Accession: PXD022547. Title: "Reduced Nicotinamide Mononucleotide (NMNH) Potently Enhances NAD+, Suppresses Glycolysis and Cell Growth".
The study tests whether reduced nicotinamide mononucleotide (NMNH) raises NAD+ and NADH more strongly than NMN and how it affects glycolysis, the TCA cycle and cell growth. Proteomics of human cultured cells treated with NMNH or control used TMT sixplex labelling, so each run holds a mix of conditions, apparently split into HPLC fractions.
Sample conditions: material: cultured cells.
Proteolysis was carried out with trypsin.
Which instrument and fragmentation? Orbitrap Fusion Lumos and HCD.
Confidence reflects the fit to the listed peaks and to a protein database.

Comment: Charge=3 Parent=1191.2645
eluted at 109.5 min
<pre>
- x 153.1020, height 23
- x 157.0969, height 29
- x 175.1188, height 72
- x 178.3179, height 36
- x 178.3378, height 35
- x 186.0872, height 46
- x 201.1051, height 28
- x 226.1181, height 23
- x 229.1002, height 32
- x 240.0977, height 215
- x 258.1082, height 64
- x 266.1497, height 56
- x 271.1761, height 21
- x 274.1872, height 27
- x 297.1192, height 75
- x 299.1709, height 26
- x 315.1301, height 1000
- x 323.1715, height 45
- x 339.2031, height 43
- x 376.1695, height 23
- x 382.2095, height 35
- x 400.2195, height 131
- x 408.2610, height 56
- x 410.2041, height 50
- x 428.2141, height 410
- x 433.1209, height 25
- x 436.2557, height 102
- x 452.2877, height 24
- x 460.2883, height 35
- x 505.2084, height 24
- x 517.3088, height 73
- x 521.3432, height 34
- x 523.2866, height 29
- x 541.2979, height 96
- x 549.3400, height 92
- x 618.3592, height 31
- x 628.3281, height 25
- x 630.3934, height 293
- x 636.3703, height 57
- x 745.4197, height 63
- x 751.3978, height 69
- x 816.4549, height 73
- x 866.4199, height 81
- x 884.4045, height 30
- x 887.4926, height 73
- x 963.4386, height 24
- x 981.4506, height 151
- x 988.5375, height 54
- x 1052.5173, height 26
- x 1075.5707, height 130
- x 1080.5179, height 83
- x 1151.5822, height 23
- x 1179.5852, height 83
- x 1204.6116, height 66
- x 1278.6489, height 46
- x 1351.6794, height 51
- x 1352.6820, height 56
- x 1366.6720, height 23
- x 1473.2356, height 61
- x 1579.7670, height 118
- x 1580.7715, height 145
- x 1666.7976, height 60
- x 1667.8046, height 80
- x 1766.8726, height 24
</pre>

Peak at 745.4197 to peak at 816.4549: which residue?
It works out to 71.0352, which fits alanine (A) (residue mass 71.0371).

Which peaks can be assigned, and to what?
{"315.1301": "b(3)", "428.2141": "b(4)", "630.3934": "y(6)", "240.0977": "b(2)-H2O", "1580.7715": "y(15) isotope", "400.2195": "y(8)-NH3(2+)", "1075.5707": "y(11)", "1579.7670": "y(15)", "436.2557": "internal PPAGL", "541.2979": "b(5)", "549.3400": "internal PPAGLL", "1667.8046": "y(16) isotope", "297.1192": "b(3)-H2O", "887.4926": "y(9)", "816.4549": "y(8)", "517.3088": "y(5)", "175.1188": "y(1)", "1204.6116": "y(12)", "258.1082": "b(2)", "745.4197": "y(7)", "1666.7976": "y(16)", "1352.6820": "y(13) isotope", "266.1497": "internal PPA", "988.5375": "y(10)", "1351.6794": "y(13)", "410.2041": "b(4)-H2O", "186.0872": "internal QG", "323.1715": "internal PPAG", "339.2031": "internal PAGL", "460.2883": "y(4)", "229.1002": "internal PM", "523.2866": "b(5)-H2O", "201.1051": "internal PM-CO", "274.1872": "y(2)", "299.1709": "internal QGI", "628.3281": "b(6)", "433.1209": "internal SDDD", "452.2877": "internal PAGLL", "505.2084": "internal PMFE", "226.1181": "internal PAG", "376.1695": "internal PMF", "1366.6720": "y(27)-H2O(2+)"}

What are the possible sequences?
[Acetyl]-SQGILSPPAGLLSDDDVVVSPMFESTAADLGSVVR (prob. 99%)